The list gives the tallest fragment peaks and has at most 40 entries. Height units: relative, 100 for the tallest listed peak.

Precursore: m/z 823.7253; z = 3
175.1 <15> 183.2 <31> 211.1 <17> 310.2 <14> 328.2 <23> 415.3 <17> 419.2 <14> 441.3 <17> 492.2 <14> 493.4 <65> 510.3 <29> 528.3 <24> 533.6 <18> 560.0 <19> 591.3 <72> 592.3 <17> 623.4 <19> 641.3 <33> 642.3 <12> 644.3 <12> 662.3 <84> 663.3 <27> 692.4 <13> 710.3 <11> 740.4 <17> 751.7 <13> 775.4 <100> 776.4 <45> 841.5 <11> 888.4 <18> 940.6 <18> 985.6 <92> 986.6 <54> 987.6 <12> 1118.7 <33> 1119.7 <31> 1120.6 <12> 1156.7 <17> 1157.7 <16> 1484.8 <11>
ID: EAPTEISIVDEEGNPILAGDEDR 0.99
Mods: none | Calculated monoisotopic mass: 2468.1555 Da | Error: -0.6 ppm | Matched intensity: 76% | Protein match: Glycoside hydrolase family 43 (Ccel_2614, B8I6V0) | Precursor neutral mass: 2468.154 Da
Identified fragments: y1 (175.1), b2-H2O (183.2), y3 (419.2), y9++ (493.4), b5-H2O (510.3), b5 (528.3), y5 (591.3), y5 isotope (592.3), b6-H2O (623.4), b6 (641.3), b6 isotope (642.3), y6-H2O (644.3), y6 (662.3), y6 isotope (663.3), b7-H2O (710.3), y7 (775.4), y7 isotope (776.4), b8 (841.5), y8 (888.4), b9 (940.6), y9 (985.6), y9 isotope (986.6), y11 (1156.7), y11 isotope (1157.7), b14 (1484.8)

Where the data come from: Sample conditions: organism: Ruminiclostridium cellulolyticum + Desulfovibrio vulgaris + Methanospirillum hungatei + Methanosaeta concilii; strain: H10 + Hildenborough + JF-1 + GP6; material: cells (quad-culture cell pellet); medium: modified VM medium with 10 g/L cellulose. Proteins were cut into peptides with trypsin. Acquisition: HCD on LTQ Orbitrap Elite. MS2 resolution: low (0.5 m/z tolerance).